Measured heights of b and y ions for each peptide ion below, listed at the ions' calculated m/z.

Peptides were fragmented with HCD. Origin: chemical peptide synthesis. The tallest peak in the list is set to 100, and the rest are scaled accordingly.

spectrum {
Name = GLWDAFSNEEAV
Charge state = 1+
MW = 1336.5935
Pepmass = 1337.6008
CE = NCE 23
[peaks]
1) 447.209 (20) y4
2) 690.325 (65) b6
3) 777.357 (28) b7
4) 795.352 (31) y7
5) 1020.442 (65) b9
6) 1149.485 (83) b10
7) 1220.522 (100) b11
}

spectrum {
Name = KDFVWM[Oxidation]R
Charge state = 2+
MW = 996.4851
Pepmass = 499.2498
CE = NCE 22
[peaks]
1) 175.119 (4) y1
2) 244.129 (18) b2
3) 322.154 (3) y2
4) 391.198 (6) b3
5) 508.234 (26) y3
6) 607.302 (17) y4
7) 676.345 (3) b5
8) 754.370 (52) y5
9) 823.381 (3) b6
10) 869.397 (100) y6
}

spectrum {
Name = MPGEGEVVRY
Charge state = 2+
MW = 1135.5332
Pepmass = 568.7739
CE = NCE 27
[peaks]
1) 182.081 (1) y1
2) 229.101 (4) b2
3) 286.122 (2) b3
4) 338.182 (2) y2
5) 415.165 (5) b4
6) 437.251 (3) y3
7) 472.186 (1) b5
8) 478.237 (2) b9++
9) 503.254 (100) y9++
10) 536.319 (4) y4
11) 601.229 (1) b6
12) 665.362 (3) y5
13) 700.297 (1) b7
14) 722.383 (18) y6
15) 799.365 (1) b8
16) 851.426 (6) y7
17) 908.447 (31) y8
18) 1005.500 (23) y9
}

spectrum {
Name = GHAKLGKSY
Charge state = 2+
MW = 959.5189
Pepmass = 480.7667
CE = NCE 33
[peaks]
1) 182.081 (100) y1
2) 195.088 (57) b2
3) 266.125 (17) b3
4) 269.113 (31) y2
5) 346.714 (13) b7++
6) 390.230 (22) b8++
7) 394.220 (7) b4
8) 397.208 (13) y3
9) 452.256 (11) y8++
10) 454.230 (15) y4
11) 567.314 (7) y5
12) 695.409 (14) y6
13) 766.446 (27) y7
}

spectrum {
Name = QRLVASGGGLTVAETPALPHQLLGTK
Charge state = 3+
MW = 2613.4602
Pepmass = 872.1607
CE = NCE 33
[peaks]
1) 147.113 (20) y1
2) 285.167 (8) b2
3) 305.182 (18) y3
4) 398.737 (13) y7++
5) 413.730 (16) b9++
6) 418.266 (11) y4
7) 447.264 (12) y8++
8) 470.272 (10) b10++
9) 497.319 (13) b4
10) 520.796 (33) b11++
11) 568.357 (16) b5
12) 570.330 (9) b12++
13) 587.851 (16) y11++
14) 769.420 (10) b16++
15) 769.432 (10) b8
16) 826.453 (59) b9
17) 893.520 (100) y8
18) 939.537 (32) b10
19) 1006.604 (18) y9
20) 1024.063 (13) y21++
21) 1040.585 (39) b11
22) 1077.641 (9) y10
23) 1139.653 (23) b12
24) 1174.694 (53) y11
25) 1210.690 (21) b13
26) 1339.733 (14) b14
27) 1440.781 (9) b15
28) 1475.822 (12) y14
}

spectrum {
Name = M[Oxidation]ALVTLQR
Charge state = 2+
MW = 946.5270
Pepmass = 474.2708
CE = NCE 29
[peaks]
1) 175.119 (9) y1
2) 219.080 (46) b2
3) 259.158 (1) y4++
4) 303.178 (6) y2
5) 308.692 (1) y5++
6) 332.164 (49) b3
7) 416.262 (12) y3
8) 431.232 (4) b4
9) 517.309 (74) y4
10) 532.280 (1) b5
11) 616.378 (100) y5
12) 729.462 (71) y6
13) 800.499 (19) y7
}

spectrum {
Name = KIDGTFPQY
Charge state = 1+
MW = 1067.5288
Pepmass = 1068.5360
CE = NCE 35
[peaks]
1) 182.081 (1) y1
2) 242.186 (3) b2
3) 310.140 (11) y2
4) 357.213 (13) b3
5) 407.193 (100) y3
6) 414.235 (4) b4
7) 515.282 (13) b5
8) 554.261 (25) y4
9) 662.351 (48) b6
10) 712.330 (1) y6
11) 759.404 (3) b7
12) 827.357 (1) y7
13) 887.462 (6) b8
}

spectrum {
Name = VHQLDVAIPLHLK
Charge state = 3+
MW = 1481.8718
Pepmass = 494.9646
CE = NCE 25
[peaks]
1) 147.113 (2) y1
2) 237.135 (2) b2
3) 260.197 (1) y2
4) 297.156 (1) b5++
5) 304.200 (31) y5++
6) 346.690 (3) b6++
7) 360.742 (5) y6++
8) 365.193 (2) b3
9) 382.208 (12) b7++
10) 396.261 (1) y7++
11) 397.256 (4) y3
12) 438.751 (2) b8++
13) 445.795 (1) y8++
14) 478.277 (2) b4
15) 510.340 (2) y4
16) 593.304 (10) b5
17) 607.393 (100) y5
18) 623.880 (1) y11++
19) 692.373 (20) b6
20) 720.477 (8) y6
21) 763.410 (69) b7
22) 791.514 (5) y7
23) 876.494 (8) b8
}

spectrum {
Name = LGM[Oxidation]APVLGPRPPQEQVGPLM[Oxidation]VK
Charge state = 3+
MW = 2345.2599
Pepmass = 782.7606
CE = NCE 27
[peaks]
1) 147.113 (2) y1
2) 171.113 (2) b2
3) 246.181 (2) y2
4) 318.148 (31) b3
5) 389.185 (27) b4
6) 393.217 (2) y3
7) 486.238 (2) b5
8) 504.787 (1) b10++
9) 585.307 (7) b6
10) 603.353 (1) y5
11) 660.375 (5) y6
12) 665.869 (1) b13++
13) 669.858 (2) y12++
14) 698.391 (8) b7
15) 730.390 (1) b14++
16) 755.412 (4) b8
17) 759.443 (1) y7
18) 794.419 (1) b15++
19) 796.435 (18) y14++
20) 824.946 (44) y15++
21) 843.953 (1) b16++
22) 881.488 (25) y16++
23) 887.502 (2) y8
24) 931.022 (5) y17++
25) 979.548 (100) y18++
26) 1015.067 (21) y19++
27) 1117.095 (3) y21++
28) 1338.709 (1) y12
}

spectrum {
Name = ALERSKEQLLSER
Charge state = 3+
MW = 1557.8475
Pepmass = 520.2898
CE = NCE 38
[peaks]
1) 175.119 (39) y1
2) 185.128 (17) b2
3) 252.642 (2) y4++
4) 304.162 (6) y2
5) 314.171 (1) b3
6) 343.203 (1) b6++
7) 391.194 (66) y3
8) 407.725 (16) b7++
9) 470.272 (9) b4
10) 471.754 (9) b8++
11) 501.783 (1) y8++
12) 504.278 (100) y4
13) 528.296 (5) b9++
14) 545.299 (1) y9++
15) 557.304 (7) b5
16) 584.838 (1) b10++
17) 617.362 (56) y5
18) 623.349 (8) y10++
19) 628.354 (1) b11++
20) 685.399 (23) b6
21) 687.870 (32) y11++
22) 692.875 (1) b12++
23) 744.412 (16) y12++
24) 745.420 (22) y6
25) 814.442 (10) b7
26) 874.463 (7) y7
27) 942.500 (5) b8
28) 1002.558 (1) y8
29) 1055.584 (1) b9
30) 1089.590 (2) y9
}

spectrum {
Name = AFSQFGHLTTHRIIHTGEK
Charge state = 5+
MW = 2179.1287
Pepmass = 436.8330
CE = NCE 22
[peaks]
1) 147.113 (3) y1
2) 217.616 (2) y4++
3) 219.113 (17) b2
4) 276.155 (1) y2
5) 306.145 (1) b3
6) 333.177 (1) y3
7) 431.574 (2) y11+++
8) 434.225 (4) y4
9) 469.269 (5) y12+++
10) 514.955 (7) y13+++
11) 533.962 (19) y14+++
12) 545.809 (2) y9++
13) 571.283 (1) y5
14) 582.978 (100) b15+++
15) 582.985 (100) y15+++
16) 596.333 (4) y10++
17) 625.671 (8) y16+++
18) 646.857 (6) y11++
19) 654.682 (19) y17+++
20) 703.399 (4) y12++
21) 800.439 (1) y14++
22) 873.963 (1) b15++
23) 873.974 (1) y15++
}